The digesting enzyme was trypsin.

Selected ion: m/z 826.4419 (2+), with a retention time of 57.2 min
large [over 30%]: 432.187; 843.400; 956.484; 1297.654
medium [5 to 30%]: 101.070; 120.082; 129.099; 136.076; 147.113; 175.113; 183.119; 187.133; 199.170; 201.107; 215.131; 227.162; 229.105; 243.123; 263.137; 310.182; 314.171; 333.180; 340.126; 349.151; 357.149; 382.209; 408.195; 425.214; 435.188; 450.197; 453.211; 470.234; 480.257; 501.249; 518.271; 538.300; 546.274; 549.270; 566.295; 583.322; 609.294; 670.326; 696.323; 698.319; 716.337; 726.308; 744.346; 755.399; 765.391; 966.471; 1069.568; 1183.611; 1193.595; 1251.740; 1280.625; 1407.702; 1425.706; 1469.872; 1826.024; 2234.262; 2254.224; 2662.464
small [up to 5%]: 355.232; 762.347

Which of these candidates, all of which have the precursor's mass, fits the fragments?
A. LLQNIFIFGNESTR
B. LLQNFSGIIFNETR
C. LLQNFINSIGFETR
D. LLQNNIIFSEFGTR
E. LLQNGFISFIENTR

Option: D; peptide: LLQNNIIFSEFGTR.

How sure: confident
Fragment annotation: 480.257 -> y4 | 609.294 -> y5 +E | 696.323 -> y6 +S | 843.400 -> y7 +F | 956.484 -> y8 +I | 1069.568 -> y9 +I | 1183.611 -> y10 +N | 1297.654 -> y11 +N | 1425.706 -> y12 +Q | 355.232 -> b3 +LLQ | 583.322 -> b5 +NN | 470.234 -> y8-NH3++ | 1280.625 -> y11-NH3 | 1407.702 -> y12-H2O | 566.295 -> b5-NH3 | 357.149 -> int(QNN) | 435.188 -> int(EFGT) | 101.070 -> Imm-Q | 120.082 -> Imm-F